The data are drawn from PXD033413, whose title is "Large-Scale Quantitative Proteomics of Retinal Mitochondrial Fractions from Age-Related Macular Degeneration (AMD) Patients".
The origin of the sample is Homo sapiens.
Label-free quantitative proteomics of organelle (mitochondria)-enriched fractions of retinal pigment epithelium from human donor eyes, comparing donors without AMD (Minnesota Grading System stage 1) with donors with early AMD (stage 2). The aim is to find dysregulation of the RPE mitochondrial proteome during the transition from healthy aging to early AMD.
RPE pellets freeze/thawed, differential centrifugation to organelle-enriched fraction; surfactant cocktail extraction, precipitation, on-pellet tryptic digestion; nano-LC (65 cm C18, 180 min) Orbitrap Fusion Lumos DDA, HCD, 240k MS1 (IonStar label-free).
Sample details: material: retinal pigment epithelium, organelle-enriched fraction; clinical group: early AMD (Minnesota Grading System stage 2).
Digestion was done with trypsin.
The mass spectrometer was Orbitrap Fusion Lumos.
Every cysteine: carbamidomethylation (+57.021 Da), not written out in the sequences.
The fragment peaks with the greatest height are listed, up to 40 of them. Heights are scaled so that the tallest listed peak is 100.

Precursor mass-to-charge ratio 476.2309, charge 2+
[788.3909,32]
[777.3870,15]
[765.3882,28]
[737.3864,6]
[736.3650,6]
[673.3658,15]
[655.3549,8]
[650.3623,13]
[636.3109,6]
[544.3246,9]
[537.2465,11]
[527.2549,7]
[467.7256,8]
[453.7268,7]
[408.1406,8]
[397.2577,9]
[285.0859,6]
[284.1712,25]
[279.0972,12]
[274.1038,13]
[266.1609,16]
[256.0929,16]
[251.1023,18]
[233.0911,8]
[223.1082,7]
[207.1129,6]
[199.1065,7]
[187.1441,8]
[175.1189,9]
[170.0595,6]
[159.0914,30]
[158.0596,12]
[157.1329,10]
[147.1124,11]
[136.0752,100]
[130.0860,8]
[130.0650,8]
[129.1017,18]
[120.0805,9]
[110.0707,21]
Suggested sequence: YDEFIHK (prob. 0.99)
Formula: C45H62N10O13
Monoisotopic mass: 950.4498 Da
Precursor mass error: -2.7 ppm
Protein match: Calmodulin-like protein 4 (CALML4, Q96GE6)
Residues: 182-188
Taxon: Homo sapiens
Observed mass: 950.447 Da
Stretches of unproven order: none
Ions assigned:
147.1124: y1
284.1712: y2
397.2577: y3
544.3246: y4
673.3658: y5
788.3909: y6
279.0972: b2
408.1406: b3
129.1017: y1-H2O
130.0860: y1-NH3
266.1609: y2-H2O
655.3549: y5-H2O
251.1023: a2
110.0707: Imm-H
120.0805: Imm-F
136.0752: Imm-Y